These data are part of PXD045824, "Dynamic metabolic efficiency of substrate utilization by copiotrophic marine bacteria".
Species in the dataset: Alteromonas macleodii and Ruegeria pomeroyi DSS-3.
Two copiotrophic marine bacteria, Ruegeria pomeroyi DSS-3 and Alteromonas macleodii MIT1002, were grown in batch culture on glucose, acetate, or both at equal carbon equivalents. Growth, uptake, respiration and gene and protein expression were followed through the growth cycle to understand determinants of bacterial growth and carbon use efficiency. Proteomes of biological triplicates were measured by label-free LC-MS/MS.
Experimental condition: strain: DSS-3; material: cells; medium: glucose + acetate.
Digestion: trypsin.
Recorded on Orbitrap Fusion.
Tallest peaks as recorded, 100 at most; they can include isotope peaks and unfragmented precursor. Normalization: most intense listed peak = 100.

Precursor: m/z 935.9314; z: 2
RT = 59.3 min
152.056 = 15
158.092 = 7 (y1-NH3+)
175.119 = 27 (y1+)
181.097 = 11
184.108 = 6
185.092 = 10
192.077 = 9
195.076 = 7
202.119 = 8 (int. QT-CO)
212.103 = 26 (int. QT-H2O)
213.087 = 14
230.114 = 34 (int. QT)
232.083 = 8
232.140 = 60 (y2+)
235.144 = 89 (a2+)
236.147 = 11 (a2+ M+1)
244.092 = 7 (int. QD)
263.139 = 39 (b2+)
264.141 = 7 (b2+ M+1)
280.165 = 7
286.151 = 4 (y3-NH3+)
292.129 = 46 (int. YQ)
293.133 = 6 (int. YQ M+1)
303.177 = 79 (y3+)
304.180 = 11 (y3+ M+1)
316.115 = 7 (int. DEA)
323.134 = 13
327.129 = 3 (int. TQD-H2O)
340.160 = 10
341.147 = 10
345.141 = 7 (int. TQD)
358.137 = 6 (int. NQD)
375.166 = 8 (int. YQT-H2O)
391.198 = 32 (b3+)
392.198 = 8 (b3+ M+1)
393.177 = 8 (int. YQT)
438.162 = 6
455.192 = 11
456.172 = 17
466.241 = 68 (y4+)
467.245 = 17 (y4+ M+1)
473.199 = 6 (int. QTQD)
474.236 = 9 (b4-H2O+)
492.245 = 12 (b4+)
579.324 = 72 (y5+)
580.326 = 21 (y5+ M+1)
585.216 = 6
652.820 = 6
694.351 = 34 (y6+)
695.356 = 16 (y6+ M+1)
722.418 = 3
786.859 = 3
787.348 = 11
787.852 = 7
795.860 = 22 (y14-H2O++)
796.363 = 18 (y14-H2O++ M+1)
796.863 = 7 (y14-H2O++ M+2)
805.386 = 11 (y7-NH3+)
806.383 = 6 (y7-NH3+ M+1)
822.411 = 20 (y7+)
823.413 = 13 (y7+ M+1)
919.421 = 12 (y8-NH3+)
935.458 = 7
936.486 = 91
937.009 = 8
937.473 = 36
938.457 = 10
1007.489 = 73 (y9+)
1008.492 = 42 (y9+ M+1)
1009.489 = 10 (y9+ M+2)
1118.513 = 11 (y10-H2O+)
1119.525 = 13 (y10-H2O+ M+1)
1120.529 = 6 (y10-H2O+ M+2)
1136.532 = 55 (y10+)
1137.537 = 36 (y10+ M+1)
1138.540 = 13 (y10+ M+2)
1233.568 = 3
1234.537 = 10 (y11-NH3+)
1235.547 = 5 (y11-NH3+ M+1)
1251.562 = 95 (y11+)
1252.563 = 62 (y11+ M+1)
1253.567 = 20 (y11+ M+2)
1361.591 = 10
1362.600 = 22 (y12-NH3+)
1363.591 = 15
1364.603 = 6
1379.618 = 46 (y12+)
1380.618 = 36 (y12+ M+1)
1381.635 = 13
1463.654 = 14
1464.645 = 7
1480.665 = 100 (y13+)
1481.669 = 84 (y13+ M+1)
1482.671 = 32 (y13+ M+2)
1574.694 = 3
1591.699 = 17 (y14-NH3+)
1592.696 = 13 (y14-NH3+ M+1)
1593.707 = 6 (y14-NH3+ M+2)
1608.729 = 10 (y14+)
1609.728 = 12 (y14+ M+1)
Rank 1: VYQTQDEANQDLYAGR, 99%
Theoretical neutral mass: 1869.8493 Da
Precursor error: -0.6 ppm
Intensity explained: 81%
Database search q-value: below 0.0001
Taxon: Ruegeria pomeroyi
Neutral mass: 1869.848 Da